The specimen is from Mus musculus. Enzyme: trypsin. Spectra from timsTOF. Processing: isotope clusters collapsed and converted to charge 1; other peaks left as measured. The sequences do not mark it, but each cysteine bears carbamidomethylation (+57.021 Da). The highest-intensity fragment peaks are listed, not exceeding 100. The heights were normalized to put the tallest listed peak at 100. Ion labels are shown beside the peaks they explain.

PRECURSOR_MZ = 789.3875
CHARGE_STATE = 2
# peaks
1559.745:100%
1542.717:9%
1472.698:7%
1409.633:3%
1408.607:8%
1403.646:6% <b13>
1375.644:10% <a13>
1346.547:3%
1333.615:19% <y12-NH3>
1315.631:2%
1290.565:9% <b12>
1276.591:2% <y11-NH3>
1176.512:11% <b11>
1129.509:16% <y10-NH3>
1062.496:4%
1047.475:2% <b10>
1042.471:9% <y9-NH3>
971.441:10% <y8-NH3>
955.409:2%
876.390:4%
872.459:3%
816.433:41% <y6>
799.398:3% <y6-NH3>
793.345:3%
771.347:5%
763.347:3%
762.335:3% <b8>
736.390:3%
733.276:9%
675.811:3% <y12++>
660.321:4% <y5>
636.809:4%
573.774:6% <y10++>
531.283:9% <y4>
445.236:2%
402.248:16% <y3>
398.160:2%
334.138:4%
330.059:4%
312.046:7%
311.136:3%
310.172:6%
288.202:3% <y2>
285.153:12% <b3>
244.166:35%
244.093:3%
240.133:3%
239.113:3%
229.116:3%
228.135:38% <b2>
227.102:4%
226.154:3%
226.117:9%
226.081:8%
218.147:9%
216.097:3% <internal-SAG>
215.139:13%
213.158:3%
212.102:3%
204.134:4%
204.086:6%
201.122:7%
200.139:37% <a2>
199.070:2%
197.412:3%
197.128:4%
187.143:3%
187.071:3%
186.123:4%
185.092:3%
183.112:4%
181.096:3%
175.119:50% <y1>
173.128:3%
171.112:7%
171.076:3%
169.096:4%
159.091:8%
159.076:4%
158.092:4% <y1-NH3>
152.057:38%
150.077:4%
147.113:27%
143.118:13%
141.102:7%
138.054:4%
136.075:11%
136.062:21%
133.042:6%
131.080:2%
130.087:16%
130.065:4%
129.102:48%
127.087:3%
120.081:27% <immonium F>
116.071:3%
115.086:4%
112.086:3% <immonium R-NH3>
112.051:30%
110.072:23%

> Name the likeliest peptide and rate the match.
1) NLGFSAGDREENIR [0.99]

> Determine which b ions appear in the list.
b2, b3, b8, b10, b11, b12 and b13.

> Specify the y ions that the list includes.
y1, y2, y3, y4, y5, y6, y10 and y12.

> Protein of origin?
Bifunctional 3'-phosphoadenosine 5'-phosphosulfate synthase 2 (Papss2, O88428), residues 89 to 102; it is shared, with other genes numbering 1.

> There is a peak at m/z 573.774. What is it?
The peak at m/z 573.774 is the ion y10++, which here means the last 10 residues (SAGDREENIR), charge 2+.